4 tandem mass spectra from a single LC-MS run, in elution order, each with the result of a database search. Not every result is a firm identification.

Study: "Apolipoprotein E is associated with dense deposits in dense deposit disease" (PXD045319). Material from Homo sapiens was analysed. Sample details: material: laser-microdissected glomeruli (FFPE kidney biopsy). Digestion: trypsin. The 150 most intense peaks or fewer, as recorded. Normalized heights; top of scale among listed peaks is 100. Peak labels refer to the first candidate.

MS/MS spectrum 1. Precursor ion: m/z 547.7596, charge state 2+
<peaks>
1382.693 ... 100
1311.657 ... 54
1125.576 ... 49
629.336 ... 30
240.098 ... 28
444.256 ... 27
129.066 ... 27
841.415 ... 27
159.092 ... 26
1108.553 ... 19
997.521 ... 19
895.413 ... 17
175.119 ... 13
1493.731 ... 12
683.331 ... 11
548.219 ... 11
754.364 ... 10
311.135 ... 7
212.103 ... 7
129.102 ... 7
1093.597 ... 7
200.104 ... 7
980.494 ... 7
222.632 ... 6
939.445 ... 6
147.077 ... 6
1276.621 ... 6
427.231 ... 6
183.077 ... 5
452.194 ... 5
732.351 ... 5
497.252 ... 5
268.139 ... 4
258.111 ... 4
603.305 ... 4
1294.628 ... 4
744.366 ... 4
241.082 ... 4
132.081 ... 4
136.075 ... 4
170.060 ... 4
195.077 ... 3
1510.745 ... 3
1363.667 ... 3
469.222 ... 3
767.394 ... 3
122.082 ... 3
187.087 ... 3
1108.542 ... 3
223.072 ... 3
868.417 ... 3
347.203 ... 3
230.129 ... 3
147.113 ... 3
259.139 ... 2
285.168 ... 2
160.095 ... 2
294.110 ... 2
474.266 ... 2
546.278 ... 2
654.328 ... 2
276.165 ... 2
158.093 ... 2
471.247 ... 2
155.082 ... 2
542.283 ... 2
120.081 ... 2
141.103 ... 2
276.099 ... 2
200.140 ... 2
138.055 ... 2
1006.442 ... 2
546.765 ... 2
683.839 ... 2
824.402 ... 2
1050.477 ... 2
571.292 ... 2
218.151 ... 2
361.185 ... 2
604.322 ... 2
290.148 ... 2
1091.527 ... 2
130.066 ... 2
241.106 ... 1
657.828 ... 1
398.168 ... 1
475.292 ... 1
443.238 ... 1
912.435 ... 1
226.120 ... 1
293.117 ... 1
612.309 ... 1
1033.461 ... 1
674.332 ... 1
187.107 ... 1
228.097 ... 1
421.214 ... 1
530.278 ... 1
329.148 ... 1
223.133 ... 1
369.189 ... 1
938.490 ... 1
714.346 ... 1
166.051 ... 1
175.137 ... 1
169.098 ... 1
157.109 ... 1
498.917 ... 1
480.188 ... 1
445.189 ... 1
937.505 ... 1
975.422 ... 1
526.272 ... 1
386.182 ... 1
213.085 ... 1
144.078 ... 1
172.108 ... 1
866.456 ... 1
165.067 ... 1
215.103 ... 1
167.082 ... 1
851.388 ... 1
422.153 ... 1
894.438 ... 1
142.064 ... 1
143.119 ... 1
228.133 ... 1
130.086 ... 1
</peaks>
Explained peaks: 175.119 = y1+ +R, 290.148 = y2+ +N(+0.98), 361.185 = y3+ +A, 474.266 = y4+ +I, 603.305 = y5+ +E, 732.351 = y6+ +E, 895.413 = y7+ +Y, 200.104 = b2+ +AQ, 157.109 = y1-H2O+, 158.093 = y1-NH3+, 714.346 = y6-H2O+, 1006.442 = y8-NH3+, 183.077 = b2-NH3+, 172.108 = a2+, 136.075 = imm(Y)
Peptide call: AQYEEIAN(+0.98)R (90%)
Error: +0.6 ppm; Observed mass: 1093.505 Da

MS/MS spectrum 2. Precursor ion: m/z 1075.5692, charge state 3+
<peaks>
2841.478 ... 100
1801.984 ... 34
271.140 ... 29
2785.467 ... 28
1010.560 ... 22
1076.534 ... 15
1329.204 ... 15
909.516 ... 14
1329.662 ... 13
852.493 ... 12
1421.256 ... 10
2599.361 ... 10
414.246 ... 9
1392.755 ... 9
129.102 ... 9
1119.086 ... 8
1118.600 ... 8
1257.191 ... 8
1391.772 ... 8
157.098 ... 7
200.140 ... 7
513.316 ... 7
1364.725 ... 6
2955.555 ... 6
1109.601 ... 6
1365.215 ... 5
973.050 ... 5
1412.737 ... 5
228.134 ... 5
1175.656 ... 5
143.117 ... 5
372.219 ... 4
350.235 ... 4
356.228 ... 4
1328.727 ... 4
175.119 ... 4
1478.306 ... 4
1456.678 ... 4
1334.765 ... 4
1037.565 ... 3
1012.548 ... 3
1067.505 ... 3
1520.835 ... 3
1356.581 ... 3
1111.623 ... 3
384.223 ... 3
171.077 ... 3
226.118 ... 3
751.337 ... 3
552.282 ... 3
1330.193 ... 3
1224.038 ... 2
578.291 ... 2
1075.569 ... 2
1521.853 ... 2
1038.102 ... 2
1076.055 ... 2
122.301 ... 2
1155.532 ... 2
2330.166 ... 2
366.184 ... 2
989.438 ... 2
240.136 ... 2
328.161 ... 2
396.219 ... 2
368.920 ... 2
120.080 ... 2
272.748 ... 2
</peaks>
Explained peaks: 175.119 = y1+ +R, 414.246 = y4+ +PAA, 513.316 = y5+ +V, 852.493 = y8+ +PIE, 909.516 = y9+ +G, 1010.560 = y10+ +T, 1334.765 = y13+ +PQV, 1391.772 = y14+ +G, 1520.835 = y15+ +E, 1801.984 = y18+ +PLA, 1118.600 = y21++ +YEK(+14.02), 2599.361 = y24+ +SYI, 1328.727 = y25++ +G, 1392.755 = y27++ +GA, 2841.478 = y28+ +G, 1421.256 = y28++, 157.098 = b2+ +GV, 271.140 = b3+ +N, 384.223 = b4+ +I, 1109.601 = y21-H2O++, 1412.737 = y28-NH3++, 552.282 = b7-NH3+, 129.102 = a2+, 356.228 = a4+, 1075.569 = precursor+++, 200.140 = internal-NI-CO, 226.118 = internal-PQ, 228.134 = internal-NI, 240.136 = internal-PAA
Peptide call: GVNIGGAGSYIYEK(+14.02)PLAEGPQVTGPIEVPAAR (70%) or GVNIGGAGSYIYE(+14.02)KPLAEGPQVTGPIEVPAAR (20%)
Same sequence; the site is what is uncertain.
Observed mass: 3223.686 Da

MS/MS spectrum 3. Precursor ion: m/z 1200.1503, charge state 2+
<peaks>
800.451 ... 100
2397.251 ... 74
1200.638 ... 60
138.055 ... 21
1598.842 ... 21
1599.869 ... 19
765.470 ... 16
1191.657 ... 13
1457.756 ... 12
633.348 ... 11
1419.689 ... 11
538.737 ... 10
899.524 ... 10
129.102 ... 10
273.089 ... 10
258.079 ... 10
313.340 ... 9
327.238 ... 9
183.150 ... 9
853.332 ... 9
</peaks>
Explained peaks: 800.451 = y7+, 899.524 = y8+ +V, 1457.756 = y13+, 327.238 = b3+ +KVV, 1598.842 = b15+, 129.102 = y1-H2O+
Peptide call: KVVSLN(+0.98)GELGDSWIVPLDNLTK selected as M+1 (60%)
Observed mass: 2398.286 Da (M+1 peak)

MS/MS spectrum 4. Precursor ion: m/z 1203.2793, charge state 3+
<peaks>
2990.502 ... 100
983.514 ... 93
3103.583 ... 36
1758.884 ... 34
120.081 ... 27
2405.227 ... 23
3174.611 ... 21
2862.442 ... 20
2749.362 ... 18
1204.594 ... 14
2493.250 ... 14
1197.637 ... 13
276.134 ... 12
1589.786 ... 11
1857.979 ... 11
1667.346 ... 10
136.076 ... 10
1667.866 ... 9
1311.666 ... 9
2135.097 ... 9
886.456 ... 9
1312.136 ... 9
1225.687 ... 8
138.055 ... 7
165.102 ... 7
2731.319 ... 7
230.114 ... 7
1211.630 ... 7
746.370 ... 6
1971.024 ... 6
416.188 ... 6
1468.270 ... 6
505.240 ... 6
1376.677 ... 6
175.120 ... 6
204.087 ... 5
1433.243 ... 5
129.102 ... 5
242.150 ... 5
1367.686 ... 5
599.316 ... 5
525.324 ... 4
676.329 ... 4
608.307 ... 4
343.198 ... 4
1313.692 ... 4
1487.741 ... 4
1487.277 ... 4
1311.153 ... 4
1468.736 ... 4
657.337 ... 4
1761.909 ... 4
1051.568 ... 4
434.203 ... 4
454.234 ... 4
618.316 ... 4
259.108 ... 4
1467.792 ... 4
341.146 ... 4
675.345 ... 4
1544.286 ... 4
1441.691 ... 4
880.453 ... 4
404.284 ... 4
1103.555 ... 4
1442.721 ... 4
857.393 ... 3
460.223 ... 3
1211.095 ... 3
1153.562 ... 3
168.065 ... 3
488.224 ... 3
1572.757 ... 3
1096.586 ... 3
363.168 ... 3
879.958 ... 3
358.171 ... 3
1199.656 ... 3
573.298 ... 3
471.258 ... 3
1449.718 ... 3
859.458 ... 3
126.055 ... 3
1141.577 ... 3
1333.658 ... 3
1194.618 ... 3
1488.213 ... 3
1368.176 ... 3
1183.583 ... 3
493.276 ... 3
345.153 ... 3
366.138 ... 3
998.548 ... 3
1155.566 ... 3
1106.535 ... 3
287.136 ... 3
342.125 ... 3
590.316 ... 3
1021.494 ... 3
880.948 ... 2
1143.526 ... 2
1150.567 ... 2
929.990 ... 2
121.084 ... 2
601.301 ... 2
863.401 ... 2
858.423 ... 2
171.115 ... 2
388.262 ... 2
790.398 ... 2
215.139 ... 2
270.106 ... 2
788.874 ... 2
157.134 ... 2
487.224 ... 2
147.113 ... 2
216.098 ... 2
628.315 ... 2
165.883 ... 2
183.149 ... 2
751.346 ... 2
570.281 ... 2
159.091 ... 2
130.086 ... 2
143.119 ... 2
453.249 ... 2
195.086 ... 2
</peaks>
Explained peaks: 175.120 = y1+ +R, 388.262 = y3+ +AK(+14.02), 525.324 = y4+ +H, 1096.586 = y9+, 1197.637 = y10+ +T, 1441.691 = y12+ +ED, 1758.884 = y15+ +GLF, 879.958 = y15++, 1857.979 = y16+ +V, 1971.024 = y17+ +L, 1211.095 = y21++, 1311.153 = y23++ +EA, 2749.362 = y24+ +Q, 2862.442 = y25+ +L, 2990.502 = y27+ +GA, 3103.583 = y28+ +I, 3174.611 = y29+ +A, 276.134 = b2+ +FQ, 363.168 = b3+ +S, 434.203 = b4+ +A, 505.240 = b5+ +A, 618.316 = b6+ +I, 675.345 = b7+ +G, 746.370 = b8+ +A, 859.458 = b9+ +L, 590.316 = y10-H2O++, 2731.319 = y24-H2O+, 259.108 = b2-NH3+, 345.153 = b3-H2O+, 416.188 = b4-H2O+, 487.224 = b5-H2O+, 488.224 = b5-NH3+, 601.301 = b6-NH3+, 657.337 = b7-H2O+, 216.098 = internal-QS, 230.114 = internal-SAA, 242.150 = internal-LQ, 287.136 = internal-QSA, 343.198 = internal-SAAI, 358.171 = internal-QSAA, 120.081 = imm(F), 136.076 = imm(Y), 121.084 = imm(F) M+1, 880.453 = y15++ M+1, 880.948 = y15++ M+2, 1311.666 = y23++ M+1
Peptide call: FQSAAIGALQEASEAYLVGLFEDTNLC(+57.02)AIHAK(+14.02)R (85%)
Error: +0.6 ppm; Observed mass: 3606.816 Da